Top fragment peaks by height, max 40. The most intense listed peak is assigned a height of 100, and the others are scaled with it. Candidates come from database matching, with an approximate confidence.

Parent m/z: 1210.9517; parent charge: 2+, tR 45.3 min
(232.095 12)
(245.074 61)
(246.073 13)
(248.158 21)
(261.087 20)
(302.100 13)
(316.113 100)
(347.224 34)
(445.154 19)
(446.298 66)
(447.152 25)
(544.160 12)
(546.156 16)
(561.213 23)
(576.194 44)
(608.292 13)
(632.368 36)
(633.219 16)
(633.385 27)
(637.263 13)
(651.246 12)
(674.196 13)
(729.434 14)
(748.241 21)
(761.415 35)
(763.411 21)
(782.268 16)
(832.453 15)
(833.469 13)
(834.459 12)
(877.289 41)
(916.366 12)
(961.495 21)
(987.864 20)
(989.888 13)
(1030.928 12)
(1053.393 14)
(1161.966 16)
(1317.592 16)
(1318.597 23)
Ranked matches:
#1 DEAMEDGEEGS(ph)DDEAEWVVTK [99%]
Mods: phosphorylation on S11 | Monoisotopic mass: 2419.8887 Da | Precursor mass error: +0.1 ppm | Bonds covered: 13 of 20 | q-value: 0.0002 | Protein: EH domain-containing protein 2 (EHD2, Q9NZN4) | Neutral mass: 2419.889 Da
Assigned peaks: 316.113 is b3; 446.298 is y4; 245.074 is b2; 576.194 is b5; 877.289 is b8; 632.368 is y5; 761.415 is y6; 347.224 is y3; 447.152 is b4; 1318.597 is y12-H3PO4 M+1; 748.241 is b7; 248.158 is y2; 961.495 is y8; 261.087 is internal ME; 987.864 is y17^2; 445.154 is internal DEAE; 1317.592 is y12-H3PO4; 1161.966 is parent-H3PO4^2; 832.453 is y7; 1053.393 is y18^2

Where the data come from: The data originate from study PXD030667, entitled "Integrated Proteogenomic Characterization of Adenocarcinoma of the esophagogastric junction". The origin of the sample is Homo sapiens. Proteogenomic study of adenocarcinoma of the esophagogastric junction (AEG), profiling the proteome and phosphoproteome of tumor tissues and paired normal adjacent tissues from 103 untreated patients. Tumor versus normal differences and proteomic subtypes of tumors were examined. For digestion, trypsin was used. Which instrument? autoflex.